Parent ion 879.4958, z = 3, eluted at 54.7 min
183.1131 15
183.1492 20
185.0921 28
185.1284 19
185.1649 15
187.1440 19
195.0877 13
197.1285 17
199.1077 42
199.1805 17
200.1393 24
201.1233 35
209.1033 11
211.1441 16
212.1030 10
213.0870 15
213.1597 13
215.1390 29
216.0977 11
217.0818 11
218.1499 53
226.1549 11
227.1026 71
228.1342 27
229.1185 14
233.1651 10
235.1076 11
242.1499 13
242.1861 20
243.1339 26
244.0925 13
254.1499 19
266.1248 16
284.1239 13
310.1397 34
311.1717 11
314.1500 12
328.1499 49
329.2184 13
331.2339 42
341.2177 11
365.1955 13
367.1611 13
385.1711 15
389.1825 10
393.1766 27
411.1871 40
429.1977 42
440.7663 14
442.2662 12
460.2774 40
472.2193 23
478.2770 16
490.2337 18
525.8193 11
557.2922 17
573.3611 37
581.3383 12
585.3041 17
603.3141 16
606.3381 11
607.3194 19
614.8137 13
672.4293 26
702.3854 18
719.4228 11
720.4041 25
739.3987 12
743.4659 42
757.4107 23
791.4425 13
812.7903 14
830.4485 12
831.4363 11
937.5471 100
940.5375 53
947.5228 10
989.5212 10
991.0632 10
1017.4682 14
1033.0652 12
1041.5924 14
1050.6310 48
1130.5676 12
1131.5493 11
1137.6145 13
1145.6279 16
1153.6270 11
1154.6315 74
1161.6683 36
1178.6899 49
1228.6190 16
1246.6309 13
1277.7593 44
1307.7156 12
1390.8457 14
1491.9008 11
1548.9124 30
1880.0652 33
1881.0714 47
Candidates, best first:
1) SLKPETTPSFGTLVQLGHAVIELAK (prob. 99%)
Modifications: none; Chemical formula: C120H198N30O36; Monoisotopic mass: 2635.4585 Da; Precursor error: +2.7 ppm; Backbone bonds with an ion: 19 of 24; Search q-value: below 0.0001; Protein: DUF2442 domain-containing protein (VSAL_II0559, B6ERI0); Position in protein: 139-163; Precursor neutral mass: 2635.466 Da; Order not shown by the fragments: S1-L2, P4-E5, P8-F10, A24-K25
Identified fragments: 183.1131 = b2-H2O+, 185.0921 = internal PS, 185.1284 = internal LA, 185.1649 = internal LV-CO, 187.1440 = internal TL-CO, 195.0877 = internal GH, 197.1285 = internal TL-H2O, 199.1077 = internal TP, 200.1393 = y2-H2O+, 201.1233 = b2+, 209.1033 = internal HA, 213.1597 = internal LV, 215.1390 = internal TL, 218.1499 = y2+, 226.1549 = internal KP, 227.1026 = internal PE, 228.1342 = internal VQ, 235.1076 = internal SF, 242.1499 = internal QL, 242.1861 = internal LK, 243.1339 = internal IE, 266.1248 = internal GHA, 310.1397 = internal PET-H2O, 328.1499 = internal PET, 329.2184 = b3+, 331.2339 = y3+, 341.2177 = internal LVQ, 365.1955 = internal GHAV, 389.1825 = internal PSFG, 393.1766 = internal SFGT, 429.1977 = internal PETT, 440.7663 = y8++, 442.2662 = y4-H2O+, 460.2774 = y4+, 490.2337 = internal PSFGT, 525.8193 = y10++, 573.3611 = y5+, 581.3383 = y11-NH3++, 603.3141 = internal PSFGTL, 614.8137 = b12-H2O++, 672.4293 = y6+, 739.3987 = b7-H2O+, 743.4659 = y7+, 757.4107 = b7+, 812.7903 = y23+++, 937.5471 = y9+, 940.5375 = y18++, 991.0632 = y19++, 1033.0652 = y20-NH3++, 1041.5924 = y20++, 1050.6310 = y10+, 1145.6279 = y22-H2O++, 1153.6270 = b22++, 1154.6315 = y22++, 1161.6683 = y11-NH3+, 1178.6899 = y11+, 1228.6190 = b12-H2O+, 1246.6309 = b12+, 1277.7593 = y12+, 1390.8457 = y13+, 1491.9008 = y14+, 1548.9124 = y15+, 1880.0652 = y18+, 1881.0714 = y18+ 13C

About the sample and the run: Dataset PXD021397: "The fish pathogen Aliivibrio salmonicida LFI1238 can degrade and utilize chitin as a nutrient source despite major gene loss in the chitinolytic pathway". Derived from Aliivibrio salmonicida LFI1238. Recorded for this sample: strain: LFI1238; medium: minimal medium with 1% beta-chitin as sole carbon source; time: mid-exponential phase. Enzymatic digestion was performed using trypsin. Instrument = Q Exactive; fragmentation = HCD.